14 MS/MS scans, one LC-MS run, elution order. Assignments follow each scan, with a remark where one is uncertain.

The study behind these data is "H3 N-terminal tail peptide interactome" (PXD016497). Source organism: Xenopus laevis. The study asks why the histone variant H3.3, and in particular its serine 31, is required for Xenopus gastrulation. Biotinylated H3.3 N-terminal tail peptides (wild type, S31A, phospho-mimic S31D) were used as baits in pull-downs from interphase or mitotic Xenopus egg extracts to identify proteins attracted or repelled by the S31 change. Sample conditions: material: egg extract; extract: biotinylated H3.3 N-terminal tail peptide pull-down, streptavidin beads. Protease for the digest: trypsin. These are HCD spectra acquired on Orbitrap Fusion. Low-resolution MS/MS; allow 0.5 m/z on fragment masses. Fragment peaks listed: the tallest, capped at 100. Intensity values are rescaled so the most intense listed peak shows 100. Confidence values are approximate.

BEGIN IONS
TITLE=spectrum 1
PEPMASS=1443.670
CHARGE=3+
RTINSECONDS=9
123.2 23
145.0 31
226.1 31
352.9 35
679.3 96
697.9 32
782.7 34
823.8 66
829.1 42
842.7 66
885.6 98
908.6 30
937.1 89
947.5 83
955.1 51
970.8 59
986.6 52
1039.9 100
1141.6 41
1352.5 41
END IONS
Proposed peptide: no confident match

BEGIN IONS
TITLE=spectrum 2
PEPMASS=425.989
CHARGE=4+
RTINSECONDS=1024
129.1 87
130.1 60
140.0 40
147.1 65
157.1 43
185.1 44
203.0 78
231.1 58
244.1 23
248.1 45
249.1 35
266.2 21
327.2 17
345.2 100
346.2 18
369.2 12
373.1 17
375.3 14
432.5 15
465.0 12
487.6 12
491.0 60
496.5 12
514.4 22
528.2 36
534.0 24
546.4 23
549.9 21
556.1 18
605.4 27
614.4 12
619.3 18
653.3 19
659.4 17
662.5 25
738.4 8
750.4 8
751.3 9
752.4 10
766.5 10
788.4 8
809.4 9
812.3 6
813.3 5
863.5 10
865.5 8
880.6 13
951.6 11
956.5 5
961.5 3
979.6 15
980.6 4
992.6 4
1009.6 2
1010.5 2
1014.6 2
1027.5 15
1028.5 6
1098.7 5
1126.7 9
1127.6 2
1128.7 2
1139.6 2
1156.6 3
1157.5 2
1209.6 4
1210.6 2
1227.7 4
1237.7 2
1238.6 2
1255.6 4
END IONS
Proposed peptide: no reliable match

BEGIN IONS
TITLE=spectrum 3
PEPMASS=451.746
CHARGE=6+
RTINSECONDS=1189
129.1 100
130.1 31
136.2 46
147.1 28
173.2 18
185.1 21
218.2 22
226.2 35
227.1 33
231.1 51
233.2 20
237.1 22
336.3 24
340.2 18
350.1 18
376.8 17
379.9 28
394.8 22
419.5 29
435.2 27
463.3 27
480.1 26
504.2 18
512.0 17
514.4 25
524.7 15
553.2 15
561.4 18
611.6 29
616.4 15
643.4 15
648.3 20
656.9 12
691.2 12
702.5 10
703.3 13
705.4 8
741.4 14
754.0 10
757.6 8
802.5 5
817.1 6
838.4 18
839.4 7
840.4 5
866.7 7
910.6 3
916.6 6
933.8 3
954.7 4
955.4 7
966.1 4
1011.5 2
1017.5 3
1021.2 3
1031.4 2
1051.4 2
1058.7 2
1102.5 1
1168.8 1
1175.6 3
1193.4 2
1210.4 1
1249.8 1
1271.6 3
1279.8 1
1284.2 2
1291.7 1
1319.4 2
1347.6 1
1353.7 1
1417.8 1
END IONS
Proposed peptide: none found

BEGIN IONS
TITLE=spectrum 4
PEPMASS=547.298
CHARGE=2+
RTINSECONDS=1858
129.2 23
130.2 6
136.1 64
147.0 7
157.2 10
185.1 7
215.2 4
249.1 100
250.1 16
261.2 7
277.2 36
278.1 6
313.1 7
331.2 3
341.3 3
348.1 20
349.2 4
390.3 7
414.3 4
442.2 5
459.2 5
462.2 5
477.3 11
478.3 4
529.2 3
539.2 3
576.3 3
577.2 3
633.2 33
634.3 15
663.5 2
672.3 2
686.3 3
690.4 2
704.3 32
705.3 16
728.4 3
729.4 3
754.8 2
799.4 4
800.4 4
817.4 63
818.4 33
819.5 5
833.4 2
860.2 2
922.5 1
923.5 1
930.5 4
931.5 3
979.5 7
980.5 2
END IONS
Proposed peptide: none found

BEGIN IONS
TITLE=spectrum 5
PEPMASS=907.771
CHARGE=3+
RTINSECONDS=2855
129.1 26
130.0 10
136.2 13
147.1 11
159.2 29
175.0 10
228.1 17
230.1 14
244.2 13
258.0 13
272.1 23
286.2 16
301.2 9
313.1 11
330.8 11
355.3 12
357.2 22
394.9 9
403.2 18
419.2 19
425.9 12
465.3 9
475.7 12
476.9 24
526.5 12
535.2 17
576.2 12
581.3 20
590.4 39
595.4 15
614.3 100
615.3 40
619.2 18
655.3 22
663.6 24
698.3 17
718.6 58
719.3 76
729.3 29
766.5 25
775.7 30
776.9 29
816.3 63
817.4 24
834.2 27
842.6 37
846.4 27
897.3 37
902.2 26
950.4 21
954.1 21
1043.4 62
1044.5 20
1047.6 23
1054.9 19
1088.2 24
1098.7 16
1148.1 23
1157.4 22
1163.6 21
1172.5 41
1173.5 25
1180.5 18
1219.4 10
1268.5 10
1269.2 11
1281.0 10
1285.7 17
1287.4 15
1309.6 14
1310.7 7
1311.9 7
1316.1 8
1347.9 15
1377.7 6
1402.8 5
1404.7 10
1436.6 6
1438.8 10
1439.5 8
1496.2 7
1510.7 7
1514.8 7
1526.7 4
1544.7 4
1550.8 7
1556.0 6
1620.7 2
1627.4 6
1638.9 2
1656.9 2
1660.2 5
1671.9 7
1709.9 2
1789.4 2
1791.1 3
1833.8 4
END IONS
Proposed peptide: unknown

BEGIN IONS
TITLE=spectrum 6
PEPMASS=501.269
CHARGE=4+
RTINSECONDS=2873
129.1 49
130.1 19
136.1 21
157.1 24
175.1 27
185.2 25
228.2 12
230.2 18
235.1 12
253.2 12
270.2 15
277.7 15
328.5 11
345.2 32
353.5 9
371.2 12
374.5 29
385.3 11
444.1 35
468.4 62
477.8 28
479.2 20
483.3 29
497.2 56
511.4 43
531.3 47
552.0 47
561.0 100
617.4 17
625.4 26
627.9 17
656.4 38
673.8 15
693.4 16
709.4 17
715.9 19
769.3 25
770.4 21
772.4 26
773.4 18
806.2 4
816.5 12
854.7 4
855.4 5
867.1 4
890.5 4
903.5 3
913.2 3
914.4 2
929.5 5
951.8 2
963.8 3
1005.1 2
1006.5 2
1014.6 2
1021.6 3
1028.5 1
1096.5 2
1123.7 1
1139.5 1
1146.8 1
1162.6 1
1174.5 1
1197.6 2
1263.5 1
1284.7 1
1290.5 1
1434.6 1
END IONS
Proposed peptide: no peptide assigned

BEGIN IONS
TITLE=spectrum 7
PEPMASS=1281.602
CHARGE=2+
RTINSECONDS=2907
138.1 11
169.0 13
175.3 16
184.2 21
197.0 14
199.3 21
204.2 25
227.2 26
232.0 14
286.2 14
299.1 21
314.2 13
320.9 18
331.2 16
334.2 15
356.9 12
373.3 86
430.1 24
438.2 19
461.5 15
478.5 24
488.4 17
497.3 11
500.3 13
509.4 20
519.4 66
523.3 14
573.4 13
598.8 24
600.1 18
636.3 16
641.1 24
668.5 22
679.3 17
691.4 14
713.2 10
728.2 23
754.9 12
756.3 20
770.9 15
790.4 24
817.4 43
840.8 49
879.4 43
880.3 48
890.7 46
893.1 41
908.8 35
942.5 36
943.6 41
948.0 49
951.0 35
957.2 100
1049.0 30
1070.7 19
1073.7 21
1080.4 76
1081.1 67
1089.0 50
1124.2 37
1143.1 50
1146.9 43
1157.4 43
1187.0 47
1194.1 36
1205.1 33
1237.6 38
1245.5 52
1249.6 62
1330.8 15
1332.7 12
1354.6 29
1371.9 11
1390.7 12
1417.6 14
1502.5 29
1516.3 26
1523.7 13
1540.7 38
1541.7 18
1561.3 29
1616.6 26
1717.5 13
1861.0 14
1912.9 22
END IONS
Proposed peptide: unassigned

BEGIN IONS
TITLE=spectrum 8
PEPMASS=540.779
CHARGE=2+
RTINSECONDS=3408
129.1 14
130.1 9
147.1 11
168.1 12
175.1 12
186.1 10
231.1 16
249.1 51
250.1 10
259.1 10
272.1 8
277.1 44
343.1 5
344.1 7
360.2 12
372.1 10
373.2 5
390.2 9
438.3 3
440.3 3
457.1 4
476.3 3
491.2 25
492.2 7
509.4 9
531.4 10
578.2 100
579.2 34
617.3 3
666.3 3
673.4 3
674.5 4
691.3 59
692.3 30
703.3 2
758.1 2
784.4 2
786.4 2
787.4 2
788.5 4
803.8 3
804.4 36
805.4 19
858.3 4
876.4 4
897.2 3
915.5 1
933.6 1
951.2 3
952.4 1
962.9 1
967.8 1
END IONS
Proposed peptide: EFLLSMANR [very strong, 99%]
Modifications: none
Residues the ladder does not order: A7-N8
Peak annotations: 175.1 y1, 249.1 a2, 259.1 b2-18, 272.1 y2-17, 277.1 b2, 343.1 y3-17, 360.2 y3, 372.1 b3-18, 390.2 b3, 476.3 y8^2, 491.2 y4, 492.2 y4 13C, 578.2 y5, 579.2 y5 13C, 673.4 y6-18, 691.3 y6, 692.3 y6 13C, 703.3 b6-18, 786.4 y7-18, 804.4 y7, 805.4 y7 13C

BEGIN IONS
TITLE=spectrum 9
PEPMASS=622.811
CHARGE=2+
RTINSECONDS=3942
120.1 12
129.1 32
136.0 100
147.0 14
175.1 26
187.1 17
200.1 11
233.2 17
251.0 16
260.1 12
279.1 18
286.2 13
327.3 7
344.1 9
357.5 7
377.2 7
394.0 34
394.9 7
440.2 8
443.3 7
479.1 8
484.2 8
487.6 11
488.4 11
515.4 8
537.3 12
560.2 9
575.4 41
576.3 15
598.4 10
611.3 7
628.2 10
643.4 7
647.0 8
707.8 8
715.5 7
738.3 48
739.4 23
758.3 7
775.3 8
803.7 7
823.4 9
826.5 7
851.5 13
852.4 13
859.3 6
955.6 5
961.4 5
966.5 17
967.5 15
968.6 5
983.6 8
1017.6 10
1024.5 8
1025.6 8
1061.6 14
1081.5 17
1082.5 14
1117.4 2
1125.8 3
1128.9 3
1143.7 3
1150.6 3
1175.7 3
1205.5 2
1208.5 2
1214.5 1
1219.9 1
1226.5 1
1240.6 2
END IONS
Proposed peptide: YDDLYSSLIR [very strong, 98%]
Modifications: none
Residues the ladder does not order: S7-I9
Peak annotations: 175.1 y1, 251.0 a2, 279.1 b2, 394.0 b3, 394.9 b3 13C, 479.1 a4, 488.4 y4, 575.4 y5, 576.3 y5 13C, 738.3 y6, 739.4 y6 13C, 851.5 y7, 966.5 y8, 1081.5 y9, 1082.5 y9 13C

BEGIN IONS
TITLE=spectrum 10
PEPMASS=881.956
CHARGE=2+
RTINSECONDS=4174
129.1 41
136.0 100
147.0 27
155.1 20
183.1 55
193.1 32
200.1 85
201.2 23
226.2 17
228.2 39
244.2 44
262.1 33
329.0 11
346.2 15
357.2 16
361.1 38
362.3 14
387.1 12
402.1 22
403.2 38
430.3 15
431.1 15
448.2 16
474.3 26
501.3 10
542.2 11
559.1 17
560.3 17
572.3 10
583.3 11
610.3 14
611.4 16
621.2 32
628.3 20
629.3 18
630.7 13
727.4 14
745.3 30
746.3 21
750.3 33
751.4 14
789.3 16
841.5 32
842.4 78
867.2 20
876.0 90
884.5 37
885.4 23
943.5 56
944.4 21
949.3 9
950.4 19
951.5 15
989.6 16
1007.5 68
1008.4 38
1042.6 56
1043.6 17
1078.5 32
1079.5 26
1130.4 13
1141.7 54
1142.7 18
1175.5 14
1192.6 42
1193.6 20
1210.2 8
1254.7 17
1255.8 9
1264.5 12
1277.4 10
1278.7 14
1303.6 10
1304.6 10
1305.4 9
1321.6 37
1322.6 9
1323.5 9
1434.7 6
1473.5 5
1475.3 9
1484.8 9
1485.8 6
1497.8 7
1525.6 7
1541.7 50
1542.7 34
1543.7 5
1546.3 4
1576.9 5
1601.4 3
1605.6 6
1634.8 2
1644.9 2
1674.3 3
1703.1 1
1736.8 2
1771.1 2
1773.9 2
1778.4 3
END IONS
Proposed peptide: no peptide assigned

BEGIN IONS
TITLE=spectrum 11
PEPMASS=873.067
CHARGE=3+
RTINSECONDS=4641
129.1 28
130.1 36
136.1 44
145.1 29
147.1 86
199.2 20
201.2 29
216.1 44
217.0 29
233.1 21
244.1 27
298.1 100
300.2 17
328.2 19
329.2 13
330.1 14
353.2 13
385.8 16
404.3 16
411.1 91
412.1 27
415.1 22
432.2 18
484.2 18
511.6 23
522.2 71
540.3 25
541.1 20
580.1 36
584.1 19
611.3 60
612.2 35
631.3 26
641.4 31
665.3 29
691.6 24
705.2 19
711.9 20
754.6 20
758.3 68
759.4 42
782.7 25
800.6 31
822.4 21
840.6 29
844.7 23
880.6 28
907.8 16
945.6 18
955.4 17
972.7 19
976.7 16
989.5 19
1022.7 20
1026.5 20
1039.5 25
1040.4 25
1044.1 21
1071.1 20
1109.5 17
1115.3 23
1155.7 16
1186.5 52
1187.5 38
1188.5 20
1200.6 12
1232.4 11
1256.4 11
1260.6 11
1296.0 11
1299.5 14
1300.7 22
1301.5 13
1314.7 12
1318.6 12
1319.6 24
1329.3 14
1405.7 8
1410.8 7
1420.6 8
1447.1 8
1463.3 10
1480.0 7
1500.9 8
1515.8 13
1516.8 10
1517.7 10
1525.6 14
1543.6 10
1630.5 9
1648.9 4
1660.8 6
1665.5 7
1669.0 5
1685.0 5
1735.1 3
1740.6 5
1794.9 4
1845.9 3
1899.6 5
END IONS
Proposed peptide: no peptide assigned

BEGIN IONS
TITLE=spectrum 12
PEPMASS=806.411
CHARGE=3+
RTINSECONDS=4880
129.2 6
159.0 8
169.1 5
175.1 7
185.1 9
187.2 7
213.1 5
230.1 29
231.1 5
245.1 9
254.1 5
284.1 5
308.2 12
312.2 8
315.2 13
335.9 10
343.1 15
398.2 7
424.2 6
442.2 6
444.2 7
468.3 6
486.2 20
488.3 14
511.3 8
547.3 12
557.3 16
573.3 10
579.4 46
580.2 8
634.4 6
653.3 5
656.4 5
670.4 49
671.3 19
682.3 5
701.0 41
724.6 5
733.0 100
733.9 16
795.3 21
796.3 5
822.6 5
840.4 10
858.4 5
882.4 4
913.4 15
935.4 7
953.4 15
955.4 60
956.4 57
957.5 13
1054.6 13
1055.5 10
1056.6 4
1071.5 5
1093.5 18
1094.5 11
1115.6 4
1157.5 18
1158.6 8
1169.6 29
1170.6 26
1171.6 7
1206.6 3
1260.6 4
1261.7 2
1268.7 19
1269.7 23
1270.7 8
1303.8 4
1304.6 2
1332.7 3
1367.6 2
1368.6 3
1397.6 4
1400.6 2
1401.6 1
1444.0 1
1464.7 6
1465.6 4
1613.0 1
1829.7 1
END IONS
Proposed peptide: ASPSSVDPVIPPIPM(ox)NEPPPGFR [strong, 95%]
Modifications: oxidation on M15
Protein match: Pyruvate carboxylase (pc.L, A0A974D4L2)
Residues: 520-542
Residues the ladder does not order: A1-S2, P3-S4, S5-V9, P12-I13, P14-M15, N16-E17, P19-F22
Peak annotations: 159.0 b2, 175.1 y1, 315.2 a4, 335.9 y6^2, 343.1 b4, 511.3 b6-18, 573.3 y5, 579.4 y10^2, 653.3 y6-17, 670.4 y6, 671.3 y6 13C, 733.0 y13^2, 840.4 b9, 913.4 y8, 935.4 b10-18, 953.4 b10, 1157.5 y10, 1158.6 y10 13C, 1260.6 b13, 1261.7 b13 13C, 1367.6 y12, 1368.6 y12 13C, 1464.7 y13, 1465.6 y13 13C

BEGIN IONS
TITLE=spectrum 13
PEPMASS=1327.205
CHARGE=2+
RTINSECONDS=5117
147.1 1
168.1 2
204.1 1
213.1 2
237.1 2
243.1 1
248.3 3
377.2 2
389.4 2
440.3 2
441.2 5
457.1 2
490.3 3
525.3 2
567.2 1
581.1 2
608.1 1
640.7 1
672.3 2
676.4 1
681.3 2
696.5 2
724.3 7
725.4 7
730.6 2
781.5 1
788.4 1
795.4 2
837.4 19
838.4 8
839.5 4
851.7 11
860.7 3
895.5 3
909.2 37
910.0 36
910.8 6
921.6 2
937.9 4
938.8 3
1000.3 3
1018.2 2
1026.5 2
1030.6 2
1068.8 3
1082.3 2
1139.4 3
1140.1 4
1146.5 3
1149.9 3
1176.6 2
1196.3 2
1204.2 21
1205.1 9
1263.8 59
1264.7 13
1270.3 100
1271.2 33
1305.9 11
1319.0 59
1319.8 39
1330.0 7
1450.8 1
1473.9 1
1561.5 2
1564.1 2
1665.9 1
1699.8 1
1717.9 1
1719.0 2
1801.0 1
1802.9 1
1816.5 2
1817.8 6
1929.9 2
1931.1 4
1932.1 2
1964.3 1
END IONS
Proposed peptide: DLPRIEGRPGATLPPMDFSILETK [very strong, 99%]
Modifications: none
Protein match: Pyruvate carboxylase (LOC108715122, A0A1L8GCZ4)
Residues: 970-993
Residues the ladder does not order: D1-E6, G7-T12, L13-M16, F18-I20
Peak annotations: 147.1 y1, 248.3 y2, 377.2 y3, 490.3 y4, 724.3 b6, 837.4 y7, 838.4 y7 13C, 851.7 b16^2, 909.2 b17^2, 1263.8 b12, 1264.7 b12 13C

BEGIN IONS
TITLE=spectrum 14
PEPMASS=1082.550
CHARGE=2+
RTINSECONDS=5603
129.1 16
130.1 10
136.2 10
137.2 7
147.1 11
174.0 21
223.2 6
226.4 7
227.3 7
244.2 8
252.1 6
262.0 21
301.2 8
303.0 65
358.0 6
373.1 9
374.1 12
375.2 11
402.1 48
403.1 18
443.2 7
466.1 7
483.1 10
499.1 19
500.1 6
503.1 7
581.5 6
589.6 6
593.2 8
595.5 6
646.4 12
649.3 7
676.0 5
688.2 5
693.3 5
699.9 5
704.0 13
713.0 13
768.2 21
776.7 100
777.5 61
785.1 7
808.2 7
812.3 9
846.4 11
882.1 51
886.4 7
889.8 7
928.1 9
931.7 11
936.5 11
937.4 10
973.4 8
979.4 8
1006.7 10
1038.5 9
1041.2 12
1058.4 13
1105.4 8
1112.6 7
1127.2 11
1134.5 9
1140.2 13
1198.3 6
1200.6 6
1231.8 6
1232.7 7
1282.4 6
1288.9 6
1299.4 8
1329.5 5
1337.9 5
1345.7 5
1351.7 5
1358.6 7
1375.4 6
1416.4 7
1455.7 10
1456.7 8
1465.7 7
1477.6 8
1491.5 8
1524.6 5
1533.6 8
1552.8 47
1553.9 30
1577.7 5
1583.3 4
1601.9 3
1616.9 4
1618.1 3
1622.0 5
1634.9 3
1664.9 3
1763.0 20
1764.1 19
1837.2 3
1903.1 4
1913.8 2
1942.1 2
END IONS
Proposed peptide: (ac)-MEVPLPPEDQELRNVIDK [very strong, 98%]
Modifications: acetylation on the N-terminus
Residues the ladder does not order: E8-N14
Peak annotations: 129.1 y1-18, 147.1 y1, 174.0 b1, 244.2 y2-18, 262.0 y2, 303.0 b2, 374.1 a3, 375.2 y3, 402.1 b3, 403.1 b3 13C, 499.1 b4, 500.1 b4 13C, 776.7 y13^2, 846.4 b14^2, 882.1 y15^2, 931.7 y16^2, 1358.6 y11, 1455.7 y12, 1456.7 y12 13C, 1552.8 y13, 1553.9 y13 13C, 1763.0 y15, 1764.1 y15 13C, 1903.1 b16